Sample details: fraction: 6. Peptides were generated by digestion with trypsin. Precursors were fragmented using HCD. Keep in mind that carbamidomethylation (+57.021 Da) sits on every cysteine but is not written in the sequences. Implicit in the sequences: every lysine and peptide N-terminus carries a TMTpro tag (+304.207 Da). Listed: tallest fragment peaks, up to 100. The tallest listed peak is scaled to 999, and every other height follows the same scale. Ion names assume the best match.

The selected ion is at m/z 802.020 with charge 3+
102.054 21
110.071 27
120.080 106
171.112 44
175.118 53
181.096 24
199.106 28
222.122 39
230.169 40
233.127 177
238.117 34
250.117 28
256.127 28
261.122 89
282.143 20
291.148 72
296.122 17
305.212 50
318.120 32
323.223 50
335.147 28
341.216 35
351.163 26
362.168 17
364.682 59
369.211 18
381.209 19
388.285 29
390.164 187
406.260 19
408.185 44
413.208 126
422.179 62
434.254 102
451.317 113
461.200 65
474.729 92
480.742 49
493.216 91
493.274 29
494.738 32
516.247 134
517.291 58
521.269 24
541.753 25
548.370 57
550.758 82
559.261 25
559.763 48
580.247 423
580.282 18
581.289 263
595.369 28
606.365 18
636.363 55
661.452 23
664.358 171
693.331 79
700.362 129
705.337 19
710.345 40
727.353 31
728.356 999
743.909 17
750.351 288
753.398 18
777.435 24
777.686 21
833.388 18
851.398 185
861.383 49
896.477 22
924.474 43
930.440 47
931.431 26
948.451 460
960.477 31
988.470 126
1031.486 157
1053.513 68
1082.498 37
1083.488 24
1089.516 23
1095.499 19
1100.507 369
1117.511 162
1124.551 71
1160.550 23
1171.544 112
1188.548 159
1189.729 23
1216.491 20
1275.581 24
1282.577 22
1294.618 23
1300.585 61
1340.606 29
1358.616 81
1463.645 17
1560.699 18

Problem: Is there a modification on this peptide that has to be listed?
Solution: Yes. What should be reported: oxidation on M2 and phosphorylation on T9.

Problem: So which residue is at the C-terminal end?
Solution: It is arginine (R).

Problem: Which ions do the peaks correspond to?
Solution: 175.118 is y1 +R, 335.147 is y2 +C, 422.179 is y3 +S, 493.216 is y4 +A, 580.247 is y5 +S, 693.331 is y6 +I, 750.351 is y7 +G, 851.398 is y8 +T, 948.451 is y9 +P, 474.729 is y9²⁺, 1216.491 is y11 +ST(+79.97), 434.254 is b1 +E, 581.289 is b2 +M(+15.99), 728.356 is b3 +F, 988.470 is b5 +PY, 1117.511 is b6 +E, 1188.548 is b7 +A, 1275.581 is b8 +S, 318.120 is y2-NH3, 833.388 is y8-H2O, 930.440 is y9-H2O, 931.431 is y9-NH3, 1031.486 is y10-H3PO4, 516.247 is y10-H3PO4²⁺, 559.763 is y11-H3PO4²⁺, 517.291 is b2-CH4SO, 664.358 is b3-CH4SO, 710.345 is b3-H2O, 924.474 is b5-CH4SO, 1053.513 is b6-CH4SO, 1124.551 is b7-CH4SO, 1358.616 is b9-H3PO4, 406.260 is a1, 700.362 is a3, 960.477 is a5, 1089.516 is a6, 1160.550 is a7, 171.112 is int GI, 181.096 is int PT-H2O, 199.106 is int PT, 233.127 is int PY-CO, 238.117 is int PTG-H2O, 256.127 is int PTG, 261.122 is int PY, 369.211 is int PTGI, 390.164 is int PYE, 461.200 is int PYEA, 102.054 is imm. E, 120.080 is imm. F, 305.212 is whole tag

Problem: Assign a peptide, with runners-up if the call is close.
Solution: EM(+15.99)FPYEAST(+79.97)PTGISASCR 0.99

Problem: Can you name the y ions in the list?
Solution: y1, y2, y3, y4, y5, y6, y7, y8, y9 and y11.